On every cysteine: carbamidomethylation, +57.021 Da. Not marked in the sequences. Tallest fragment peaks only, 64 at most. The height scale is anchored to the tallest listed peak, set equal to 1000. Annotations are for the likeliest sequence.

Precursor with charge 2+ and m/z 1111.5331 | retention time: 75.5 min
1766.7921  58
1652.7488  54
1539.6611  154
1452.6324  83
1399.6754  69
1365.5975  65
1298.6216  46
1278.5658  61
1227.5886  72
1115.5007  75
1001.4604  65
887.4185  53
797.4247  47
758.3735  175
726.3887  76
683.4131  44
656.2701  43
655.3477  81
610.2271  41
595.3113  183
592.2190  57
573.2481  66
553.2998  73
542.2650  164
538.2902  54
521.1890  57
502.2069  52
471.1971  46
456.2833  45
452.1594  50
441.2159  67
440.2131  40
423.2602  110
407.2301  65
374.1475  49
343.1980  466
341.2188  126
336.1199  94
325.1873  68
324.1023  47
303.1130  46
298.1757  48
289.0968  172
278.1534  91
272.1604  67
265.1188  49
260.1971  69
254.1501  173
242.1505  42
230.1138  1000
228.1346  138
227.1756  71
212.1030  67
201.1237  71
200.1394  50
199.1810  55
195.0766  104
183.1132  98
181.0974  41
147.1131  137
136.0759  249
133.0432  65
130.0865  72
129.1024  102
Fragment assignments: {"147.1131": "y1", "260.1971": "y2", "423.2602": "y3", "538.2902": "y4", "595.3113": "y5", "758.3735": "y6", "887.4185": "y7", "1001.4604": "y8", "1115.5007": "y9", "1278.5658": "y10", "1365.5975": "y11", "1452.6324": "y12", "1539.6611": "y13", "1652.7488": "y14", "1766.7921": "y15", "230.1138": "b2", "343.1980": "b3", "456.2833": "b4", "683.4131": "b6", "129.1024": "y1-H2O", "130.0865": "y1-NH3", "212.1030": "b2-H2O", "325.1873": "b3-H2O", "553.2998": "b5-NH3", "183.1132": "internal LS-H2O", "199.1810": "internal LL-CO", "200.1394": "internal LN-CO", "201.1237": "internal LS", "227.1756": "internal LL", "228.1346": "internal LN", "242.1505": "internal QL", "336.1199": "internal YGD", "341.2188": "internal LLN", "136.0759": "immonium Y"}
Match: TQLLNLSSSYNNEYGDYLK
Estimated confidence: 99%
Modifications: none; Molecular formula: C98H148N24O35; Theoretical neutral mass: 2221.0539 Da; Precursor error: -1.0 ppm; Backbone bonds with an ion: 17 of 18; From protein: Glucose-1-phosphate thymidylyltransferase (rfbA, Q73MR7); Taxon: Treponema denticola; Precursor neutral mass: 2221.052 Da; Residues whose order the peaks leave open: T1-Q2

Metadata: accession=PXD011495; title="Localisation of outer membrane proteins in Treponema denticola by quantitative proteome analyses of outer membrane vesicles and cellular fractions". The sample was prepared from Treponema denticola ATCC 35405. The sample: strain: ATCC 35405. Enzyme: trypsin. These are HCD spectra acquired on Q Exactive.